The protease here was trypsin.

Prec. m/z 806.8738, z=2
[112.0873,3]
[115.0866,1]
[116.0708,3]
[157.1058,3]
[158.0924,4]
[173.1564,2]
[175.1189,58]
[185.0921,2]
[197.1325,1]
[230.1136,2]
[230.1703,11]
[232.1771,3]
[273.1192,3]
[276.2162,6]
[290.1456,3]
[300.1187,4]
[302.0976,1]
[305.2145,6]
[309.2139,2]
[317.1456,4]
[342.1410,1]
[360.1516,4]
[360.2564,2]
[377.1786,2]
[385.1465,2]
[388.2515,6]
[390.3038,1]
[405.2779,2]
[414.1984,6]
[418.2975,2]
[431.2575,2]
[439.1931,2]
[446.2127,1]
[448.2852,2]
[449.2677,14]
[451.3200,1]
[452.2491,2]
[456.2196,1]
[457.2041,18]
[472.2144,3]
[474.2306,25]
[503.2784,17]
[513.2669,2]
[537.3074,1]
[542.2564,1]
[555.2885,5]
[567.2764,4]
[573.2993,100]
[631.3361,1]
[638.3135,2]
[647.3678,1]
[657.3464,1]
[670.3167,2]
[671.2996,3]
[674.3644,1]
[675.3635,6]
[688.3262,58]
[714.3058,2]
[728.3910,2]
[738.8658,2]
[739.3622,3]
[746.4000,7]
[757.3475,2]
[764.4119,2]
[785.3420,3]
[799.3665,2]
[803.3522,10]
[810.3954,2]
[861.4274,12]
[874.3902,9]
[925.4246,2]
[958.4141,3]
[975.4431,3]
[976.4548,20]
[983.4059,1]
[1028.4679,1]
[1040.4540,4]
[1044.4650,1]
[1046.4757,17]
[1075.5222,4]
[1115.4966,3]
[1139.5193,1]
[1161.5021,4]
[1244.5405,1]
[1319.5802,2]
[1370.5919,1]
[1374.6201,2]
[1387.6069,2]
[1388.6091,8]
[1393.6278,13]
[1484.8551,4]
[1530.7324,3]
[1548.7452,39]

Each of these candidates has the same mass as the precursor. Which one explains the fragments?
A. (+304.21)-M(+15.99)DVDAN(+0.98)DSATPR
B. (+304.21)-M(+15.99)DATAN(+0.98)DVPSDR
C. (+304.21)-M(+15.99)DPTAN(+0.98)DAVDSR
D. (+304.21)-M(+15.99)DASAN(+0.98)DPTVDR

B
Match counts for b and y ions: 5 for A, 19 for B, 6 for C and 8 for D.

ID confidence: secure, 99%
Matched peaks: 112.09 imm R-NH3, 158.09 y1-NH3, 175.12 y1, 185.09 internal-PS, 273.12 y2-NH3, 290.15 y2, 300.12 internal-PSD, 302.10 internal-AN(+0.98)D, 305.21 cleaved tag, 360.15 y3-NH3, 377.18 y3, 452.25 b1, 456.22 y4-H2O, 457.20 y4-NH3, 474.23 y4, 503.28 b2-CH4SO, 555.29 y5-H2O, 567.28 b2, 573.30 y5, 638.31 b3, 670.32 y6-H2O, 671.30 y6-NH3, 675.36 b4-CH4SO, 688.33 y6, 739.36 b4, 746.40 b5-CH4SO, 785.34 y7-H2O, 803.35 y7, 810.40 b5, 861.43 b6-CH4SO, 874.39 y8, 925.42 b6, 958.41 y9-NH3, 975.44 y9, 976.45 b7-CH4SO, 1028.47 y10-H2O, 1040.45 b7, 1046.48 y10, 1075.52 b8-CH4SO, 1139.52 b8, 1161.50 y11